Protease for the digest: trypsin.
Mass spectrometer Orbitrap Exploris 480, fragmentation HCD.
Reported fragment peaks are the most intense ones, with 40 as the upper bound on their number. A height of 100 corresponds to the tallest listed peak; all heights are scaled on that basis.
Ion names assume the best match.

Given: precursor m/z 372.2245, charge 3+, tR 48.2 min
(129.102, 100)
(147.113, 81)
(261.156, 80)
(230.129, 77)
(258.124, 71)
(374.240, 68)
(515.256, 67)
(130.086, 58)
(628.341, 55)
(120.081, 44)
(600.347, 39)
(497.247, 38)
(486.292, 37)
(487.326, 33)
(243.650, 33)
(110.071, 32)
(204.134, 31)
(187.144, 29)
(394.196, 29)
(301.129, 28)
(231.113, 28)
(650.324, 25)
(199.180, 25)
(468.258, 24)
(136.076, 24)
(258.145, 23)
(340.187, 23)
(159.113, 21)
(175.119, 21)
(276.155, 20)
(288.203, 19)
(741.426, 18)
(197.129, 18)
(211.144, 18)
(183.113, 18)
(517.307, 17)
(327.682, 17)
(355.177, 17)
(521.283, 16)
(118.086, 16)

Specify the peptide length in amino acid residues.
11 amino acid residues.

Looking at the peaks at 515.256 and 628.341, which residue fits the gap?
The spacing comes out at 113.085. That corresponds to leucine or isoleucine (L/I), residue mass 113.084.

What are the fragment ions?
{"y1 +K": 147.113, "y2 +G": 204.134, "y3 +G": 261.156, "y4 +L": 374.240, "y5 +L": 487.326, "b5": 515.256, "b6 +I": 628.341, "b7 +L": 741.426, "y1-H2O": 129.102, "y1-NH3": 130.086, "b5-H2O": 497.247, "a6": 600.347}

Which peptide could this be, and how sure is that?
#1 ERGATILLGGK 0.99

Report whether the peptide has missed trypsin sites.
Count: 1. Location: after R2.

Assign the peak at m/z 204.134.
The peak at m/z 204.134 comes from y2, that is, the last 2 residues (GK), charge 1+.

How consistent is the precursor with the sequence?
The mass error is +1.0 ppm, as the calculated m/z is 372.2241.